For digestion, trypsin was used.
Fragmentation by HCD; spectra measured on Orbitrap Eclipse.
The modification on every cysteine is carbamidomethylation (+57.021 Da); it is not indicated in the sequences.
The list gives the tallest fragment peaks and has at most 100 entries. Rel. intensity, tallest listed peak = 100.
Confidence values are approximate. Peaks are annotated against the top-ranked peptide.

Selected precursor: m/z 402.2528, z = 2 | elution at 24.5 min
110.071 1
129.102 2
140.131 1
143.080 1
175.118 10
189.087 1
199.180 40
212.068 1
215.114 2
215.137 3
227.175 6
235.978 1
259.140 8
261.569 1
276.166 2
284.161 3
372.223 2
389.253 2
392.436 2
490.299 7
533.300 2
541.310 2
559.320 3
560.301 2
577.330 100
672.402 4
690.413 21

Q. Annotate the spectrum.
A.
* 175.118 = y1
* 189.087 = internal ST
* 199.180 = a2
* 215.137 = internal TI
* 227.175 = b2
* 259.140 = y2-17
* 276.166 = y2
* 372.223 = y3-17
* 389.253 = y3
* 490.299 = y4
* 559.320 = y5-18
* 560.301 = y5-17
* 577.330 = y5
* 672.402 = y6-18
* 690.413 = y6

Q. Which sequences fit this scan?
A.
1. IISTITR: 95%

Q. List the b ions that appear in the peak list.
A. b2.

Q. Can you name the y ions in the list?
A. y1, y2, y3, y4, y5 and y6.